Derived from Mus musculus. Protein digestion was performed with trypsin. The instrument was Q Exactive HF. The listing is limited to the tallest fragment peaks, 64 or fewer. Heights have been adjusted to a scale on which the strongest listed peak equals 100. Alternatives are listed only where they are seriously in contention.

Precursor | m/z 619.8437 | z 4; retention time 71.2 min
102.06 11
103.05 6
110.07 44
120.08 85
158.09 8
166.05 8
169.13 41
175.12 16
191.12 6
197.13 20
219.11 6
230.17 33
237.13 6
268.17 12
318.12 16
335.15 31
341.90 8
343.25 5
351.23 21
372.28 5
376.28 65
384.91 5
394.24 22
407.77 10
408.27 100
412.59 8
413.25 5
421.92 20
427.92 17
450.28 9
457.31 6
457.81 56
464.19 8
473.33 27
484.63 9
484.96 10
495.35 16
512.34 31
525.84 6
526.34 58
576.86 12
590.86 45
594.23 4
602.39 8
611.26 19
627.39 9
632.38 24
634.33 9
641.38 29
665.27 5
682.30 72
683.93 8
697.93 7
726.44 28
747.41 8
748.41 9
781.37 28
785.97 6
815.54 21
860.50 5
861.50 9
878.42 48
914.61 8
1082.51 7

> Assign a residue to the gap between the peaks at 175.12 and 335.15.
Taking the difference yields 160.03, in agreement with cysteine (C) with carbamidomethylation, residue mass 160.03.

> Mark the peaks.
imm. E (102.06), imm. H (110.07), imm. F (120.08), y1-NH3+ (158.09), int. PV-CO (169.13), y1+ (175.12), int. AF-CO (191.12), int. PV (197.13), int. AF (219.11), intact tag (230.17), int. VH (237.13), int. PVA (268.17), y2-NH3+ (318.12), y2+ (335.15), b1+ (343.25), b5+++ (351.23), b6+++ (394.24), b3++ (408.27), b7+++ (427.92), b4++ (457.81), y3+ (464.19), b9+++ (484.63), b9+++ M+1 (484.96), b5++ (526.34), b6++ (590.86), y4-NH3+ (594.23), y4+ (611.26), b7-H2O++ (632.38), b7++ (641.38), y5-NH3+ (665.27), y5+ (682.30), b8++ (697.93), b9++ (726.44), y6+ (781.37), b3+ (815.54), y7+ (878.42), b4+ (914.61), y9+ (1082.51)

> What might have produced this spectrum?
[+229.1629]-LK[+229.1629]DVHETLGFPVAFEC[+57.0215]R
Posterior probability: 0.99

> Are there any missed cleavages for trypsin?
Missed cleavages: 1; C-terminal to K2.

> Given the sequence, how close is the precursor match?
That is an error of +4.3 ppm, since the calculated m/z is 619.8410.

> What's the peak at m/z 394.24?
Peak m/z 394.24 -> b6+++: the first 6 residues (LKDVHE), charge 3+.

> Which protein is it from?
Titin (Ttn, A2ASS6), residues 8010 to 8026.